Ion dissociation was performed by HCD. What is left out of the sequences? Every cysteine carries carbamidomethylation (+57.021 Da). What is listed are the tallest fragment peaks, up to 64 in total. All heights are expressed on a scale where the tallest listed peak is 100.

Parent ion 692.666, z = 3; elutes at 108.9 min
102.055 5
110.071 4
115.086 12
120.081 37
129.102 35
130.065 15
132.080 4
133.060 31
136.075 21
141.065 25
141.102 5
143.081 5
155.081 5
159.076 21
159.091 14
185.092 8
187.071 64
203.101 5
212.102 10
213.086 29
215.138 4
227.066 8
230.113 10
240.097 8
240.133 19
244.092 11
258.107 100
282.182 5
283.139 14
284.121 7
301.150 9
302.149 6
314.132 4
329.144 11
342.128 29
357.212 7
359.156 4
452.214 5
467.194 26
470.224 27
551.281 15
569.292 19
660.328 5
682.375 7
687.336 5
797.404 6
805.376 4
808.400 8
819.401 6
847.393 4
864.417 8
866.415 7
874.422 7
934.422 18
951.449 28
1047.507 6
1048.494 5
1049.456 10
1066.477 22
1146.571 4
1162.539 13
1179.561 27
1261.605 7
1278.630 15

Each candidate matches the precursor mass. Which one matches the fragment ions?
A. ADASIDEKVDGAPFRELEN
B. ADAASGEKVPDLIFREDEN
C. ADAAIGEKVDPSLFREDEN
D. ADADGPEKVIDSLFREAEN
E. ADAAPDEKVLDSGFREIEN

ADAAPDEKVLDSGFREIEN, choice E. Ion matches (b and y): 5 for A, 5 for B, 5 for C, 3 for D and 11 for E.

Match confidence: very strong, 99%
Peak identities:
  102.055 imm(E)
  115.086 internal AA-CO
  120.081 imm(F)
  133.060 y1
  143.081 internal AA
  159.076 a2
  185.092 internal PD-CO
  187.071 b2
  213.086 internal PD
  230.113 a3
  240.097 b3-H2O
  240.133 internal AAP
  244.092 y2-H2O
  258.107 b3
  284.121 internal APD
  301.150 a4
  329.144 b4
  342.128 internal PDE
  357.212 internal EKV
  470.224 internal PDEK
  569.292 internal PDEKV
  660.328 y5
  682.375 internal PDEKVL
  847.393 y7-NH3
  864.417 y7
  874.422 y15^2
  934.422 y8-NH3
  951.449 y8
  1049.456 y9-NH3
  1066.477 y9
  1162.539 y10-NH3
  1179.561 y10
  1261.605 y11-NH3
  1278.630 y11